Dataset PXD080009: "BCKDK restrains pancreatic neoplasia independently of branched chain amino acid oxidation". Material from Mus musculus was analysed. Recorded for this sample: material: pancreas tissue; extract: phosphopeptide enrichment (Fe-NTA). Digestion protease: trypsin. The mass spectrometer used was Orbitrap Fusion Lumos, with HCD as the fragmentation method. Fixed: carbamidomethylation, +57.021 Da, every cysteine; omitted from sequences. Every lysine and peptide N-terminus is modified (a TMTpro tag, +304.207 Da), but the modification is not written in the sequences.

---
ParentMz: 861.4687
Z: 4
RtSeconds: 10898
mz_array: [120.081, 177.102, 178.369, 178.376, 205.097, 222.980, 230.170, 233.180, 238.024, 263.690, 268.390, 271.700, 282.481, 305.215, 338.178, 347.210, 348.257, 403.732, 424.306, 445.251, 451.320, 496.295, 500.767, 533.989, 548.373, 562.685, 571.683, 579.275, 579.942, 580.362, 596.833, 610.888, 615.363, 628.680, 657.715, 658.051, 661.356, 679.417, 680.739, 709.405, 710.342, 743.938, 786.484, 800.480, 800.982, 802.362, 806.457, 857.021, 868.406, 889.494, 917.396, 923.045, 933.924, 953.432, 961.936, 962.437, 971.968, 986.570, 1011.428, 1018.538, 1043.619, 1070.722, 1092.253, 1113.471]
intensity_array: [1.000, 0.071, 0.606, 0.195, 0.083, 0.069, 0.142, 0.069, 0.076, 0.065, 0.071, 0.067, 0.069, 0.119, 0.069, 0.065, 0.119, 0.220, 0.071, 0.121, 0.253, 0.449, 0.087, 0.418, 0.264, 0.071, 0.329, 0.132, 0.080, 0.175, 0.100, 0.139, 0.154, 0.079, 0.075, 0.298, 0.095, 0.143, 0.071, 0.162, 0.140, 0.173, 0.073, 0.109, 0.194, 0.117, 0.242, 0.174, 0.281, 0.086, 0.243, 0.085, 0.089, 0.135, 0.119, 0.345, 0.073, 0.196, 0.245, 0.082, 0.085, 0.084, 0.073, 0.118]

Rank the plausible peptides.
ICKPLHELIMQLLEET[Phospho]PEEK
Estimated probability: 0.99

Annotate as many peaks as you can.
451.320 → y1
580.362 → y2
709.405 → y3
806.457 → y4
403.732 → y4 2+
610.888 → b5 2+
679.417 → b6 2+
743.938 → b7 2+
496.295 → b7 3+
800.480 → b8 2+
533.989 → b8 3+
857.021 → b9 2+
571.683 → b9 3+
615.363 → b10 3+
986.570 → b11 2+
658.051 → b11 3+
889.494 → y5-H3PO4
445.251 → y5-H3PO4 2+
1018.538 → y6-H3PO4
305.215 → tag ion
800.982 → b8 2+ 13C

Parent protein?
Platelet-activating factor acetylhydrolase IB subunit alpha2 (Pafah1b2, Q61206), residues 205 to 224.

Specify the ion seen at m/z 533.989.
The ion b8 3+ gives the peak at m/z 533.989; it corresponds to the first 8 residues (ICKPLHEL), charge 3+.